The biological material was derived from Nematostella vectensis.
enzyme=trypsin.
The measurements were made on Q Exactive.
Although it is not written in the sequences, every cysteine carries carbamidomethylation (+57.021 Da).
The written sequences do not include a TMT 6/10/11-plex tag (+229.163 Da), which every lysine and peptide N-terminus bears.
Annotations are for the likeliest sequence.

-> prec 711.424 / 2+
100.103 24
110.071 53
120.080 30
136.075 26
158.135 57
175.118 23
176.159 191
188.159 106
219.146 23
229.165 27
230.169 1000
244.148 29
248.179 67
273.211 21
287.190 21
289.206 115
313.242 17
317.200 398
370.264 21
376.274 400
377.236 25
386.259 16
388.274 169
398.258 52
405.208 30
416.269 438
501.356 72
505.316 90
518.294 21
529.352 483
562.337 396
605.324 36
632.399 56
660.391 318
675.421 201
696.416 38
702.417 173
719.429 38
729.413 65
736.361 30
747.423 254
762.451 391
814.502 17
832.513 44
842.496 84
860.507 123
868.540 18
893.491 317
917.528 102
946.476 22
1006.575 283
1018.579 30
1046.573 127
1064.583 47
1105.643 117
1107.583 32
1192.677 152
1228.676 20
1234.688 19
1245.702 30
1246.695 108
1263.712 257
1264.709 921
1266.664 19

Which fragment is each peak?
whole tag at 230.169, a1 at 289.206, b1 at 317.200, y1 at 376.274, a2 at 388.274, b2-H2O at 398.258, b2 at 416.269, a3 at 501.356, y2 at 505.316, b3 at 529.352, y3 at 562.337, a4 at 632.399, b4 at 660.391, y4 at 675.421, precursor-H2O²⁺ at 702.417, a5 at 719.429, b5-H2O at 729.413, b5 at 747.423, y5 at 762.451, a6 at 832.513, b6-H2O at 842.496, b6 at 860.507, y6 at 893.491, b7 at 917.528, y7 at 1006.575, a8 at 1018.579, b8 at 1046.573, y8 at 1105.643

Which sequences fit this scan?
SVLMSLGEK [very strong, 99%]

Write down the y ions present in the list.
y1, y2, y3, y4, y5, y6, y7 and y8.